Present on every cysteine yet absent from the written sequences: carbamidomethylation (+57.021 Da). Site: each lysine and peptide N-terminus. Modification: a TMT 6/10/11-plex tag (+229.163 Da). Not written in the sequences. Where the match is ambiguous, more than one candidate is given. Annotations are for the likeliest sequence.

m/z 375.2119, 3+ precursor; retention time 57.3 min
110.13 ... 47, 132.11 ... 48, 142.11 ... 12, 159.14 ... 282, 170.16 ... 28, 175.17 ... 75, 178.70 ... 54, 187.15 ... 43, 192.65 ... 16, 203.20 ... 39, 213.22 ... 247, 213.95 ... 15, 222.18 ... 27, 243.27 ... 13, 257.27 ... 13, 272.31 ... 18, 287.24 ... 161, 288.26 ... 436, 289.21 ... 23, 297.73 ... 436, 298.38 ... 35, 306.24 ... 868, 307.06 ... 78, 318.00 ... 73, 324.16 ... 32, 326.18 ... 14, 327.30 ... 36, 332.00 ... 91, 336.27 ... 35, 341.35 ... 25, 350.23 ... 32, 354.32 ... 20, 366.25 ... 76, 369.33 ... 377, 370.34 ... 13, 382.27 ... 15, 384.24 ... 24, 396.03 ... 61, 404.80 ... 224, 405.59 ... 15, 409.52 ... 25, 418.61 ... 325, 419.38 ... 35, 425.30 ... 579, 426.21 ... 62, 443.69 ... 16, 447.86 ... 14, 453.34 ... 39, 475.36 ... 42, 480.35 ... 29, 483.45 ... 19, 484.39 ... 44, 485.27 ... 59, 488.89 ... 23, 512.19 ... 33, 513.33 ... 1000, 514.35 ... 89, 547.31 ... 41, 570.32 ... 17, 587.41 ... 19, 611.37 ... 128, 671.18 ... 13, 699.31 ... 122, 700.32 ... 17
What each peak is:
- 110.13: immonium H
- 159.14: immonium W
- 175.17: y1
- 213.22: y3²⁺
- 287.24: b1
- 288.26: y2
- 306.24: y4²⁺
- 350.23: b4²⁺
- 366.25: b2-H2O
- 369.33: parent-H2O³⁺
- 384.24: b2
- 418.61: b5²⁺
- 425.30: y3
- 426.21: y3 13C
- 475.36: b6²⁺
- 485.27: a3
- 513.33: b3
- 514.35: b3 13C
- 611.37: y4
- 699.31: b4
- 700.32: b4 13C
ID: GPEWHLR - very high, 99%
Monoisotopic mass: 1122.6137 Da | Intensity explained: 72% | Bonds covered: 6 of 6 | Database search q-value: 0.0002 | Source protein: Extradiol ring-cleavage dioxygenase (PAPYR_4557, A0ABQ8UPP6) | Location: 143-149 | Species: Paratrimastix pyriformis

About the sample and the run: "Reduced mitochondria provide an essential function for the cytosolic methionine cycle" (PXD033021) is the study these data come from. The material is from Paratrimastix pyriformis. Sample details: material: cells; tmt channels: differential centrifugation subcellular fractions (LOPIT). Protease: trypsin. Recorded with CID fragmentation (instrument: Orbitrap Fusion). MS2 resolution: low (0.5 m/z tolerance).